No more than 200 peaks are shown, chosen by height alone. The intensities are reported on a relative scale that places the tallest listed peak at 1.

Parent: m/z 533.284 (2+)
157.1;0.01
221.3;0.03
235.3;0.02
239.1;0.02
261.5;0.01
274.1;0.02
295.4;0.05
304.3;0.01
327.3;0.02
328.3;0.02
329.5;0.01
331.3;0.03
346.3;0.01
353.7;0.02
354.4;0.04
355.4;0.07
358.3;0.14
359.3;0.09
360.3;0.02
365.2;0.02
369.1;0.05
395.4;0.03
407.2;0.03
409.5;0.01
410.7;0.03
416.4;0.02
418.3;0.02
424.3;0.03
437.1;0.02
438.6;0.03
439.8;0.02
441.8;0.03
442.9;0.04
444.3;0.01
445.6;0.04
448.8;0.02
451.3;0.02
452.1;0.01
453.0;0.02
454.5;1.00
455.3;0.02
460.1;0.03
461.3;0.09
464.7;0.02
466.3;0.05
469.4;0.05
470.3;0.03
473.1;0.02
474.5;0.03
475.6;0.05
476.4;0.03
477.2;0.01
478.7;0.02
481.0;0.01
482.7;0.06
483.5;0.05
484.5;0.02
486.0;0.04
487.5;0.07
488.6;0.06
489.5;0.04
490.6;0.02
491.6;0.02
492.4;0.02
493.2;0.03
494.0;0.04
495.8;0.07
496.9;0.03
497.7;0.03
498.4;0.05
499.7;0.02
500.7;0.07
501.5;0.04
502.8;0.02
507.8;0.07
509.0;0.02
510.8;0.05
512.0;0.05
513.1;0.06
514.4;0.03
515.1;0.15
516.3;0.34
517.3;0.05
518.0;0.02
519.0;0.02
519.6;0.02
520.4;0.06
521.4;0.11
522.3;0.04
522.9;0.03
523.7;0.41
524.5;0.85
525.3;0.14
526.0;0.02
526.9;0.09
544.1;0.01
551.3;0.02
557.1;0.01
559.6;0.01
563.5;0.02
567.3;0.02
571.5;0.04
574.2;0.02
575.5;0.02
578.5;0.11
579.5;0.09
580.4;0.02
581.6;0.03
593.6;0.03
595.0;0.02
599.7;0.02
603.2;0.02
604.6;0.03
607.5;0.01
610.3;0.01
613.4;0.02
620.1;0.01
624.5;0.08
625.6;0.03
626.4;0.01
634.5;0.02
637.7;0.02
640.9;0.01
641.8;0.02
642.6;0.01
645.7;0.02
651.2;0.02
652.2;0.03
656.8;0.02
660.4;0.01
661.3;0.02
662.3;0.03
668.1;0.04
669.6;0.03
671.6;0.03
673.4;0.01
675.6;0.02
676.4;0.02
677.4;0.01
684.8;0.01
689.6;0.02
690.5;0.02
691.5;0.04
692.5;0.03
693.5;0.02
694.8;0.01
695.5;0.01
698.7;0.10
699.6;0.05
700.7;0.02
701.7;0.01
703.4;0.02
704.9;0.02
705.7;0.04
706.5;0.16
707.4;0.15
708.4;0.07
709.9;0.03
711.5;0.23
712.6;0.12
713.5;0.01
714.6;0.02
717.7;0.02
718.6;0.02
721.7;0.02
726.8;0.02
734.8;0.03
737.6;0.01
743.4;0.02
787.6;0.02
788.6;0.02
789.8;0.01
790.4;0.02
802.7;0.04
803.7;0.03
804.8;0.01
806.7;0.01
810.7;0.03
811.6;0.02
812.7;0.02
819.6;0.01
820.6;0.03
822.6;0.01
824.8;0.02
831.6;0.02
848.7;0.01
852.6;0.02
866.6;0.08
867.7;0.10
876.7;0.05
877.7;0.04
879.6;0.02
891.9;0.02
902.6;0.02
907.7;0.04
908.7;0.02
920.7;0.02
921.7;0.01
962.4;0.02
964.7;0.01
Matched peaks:
b(4): 355.4
b(5)-H2O: 424.3
y(8)++: 454.5
y(4): 461.3
precursor-H2O++: 524.5
y(5): 624.5
y(5) iso1: 625.6
b(7): 706.5
y(6): 711.5
y(6) iso1: 712.6
Suggested sequence: TGPVSYTVNK
How sure: almost certain, 99%
Modifications: none
Molecular formula: C47H76N12O16
Theoretical neutral mass: 1064.5502 Da
Bonds covered: 5 of 9
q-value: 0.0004

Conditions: Sample species: Selaginella moellendorffii. The sample: run type: fraction series; material: green tissue; extract: native protein extract, size exclusion chromatography; fraction: SEC fraction 03. The proteins were cleaved with trypsin. Data acquired on Orbitrap Fusion Lumos. Fragments were measured at unit resolution, so match them within 0.5 m/z.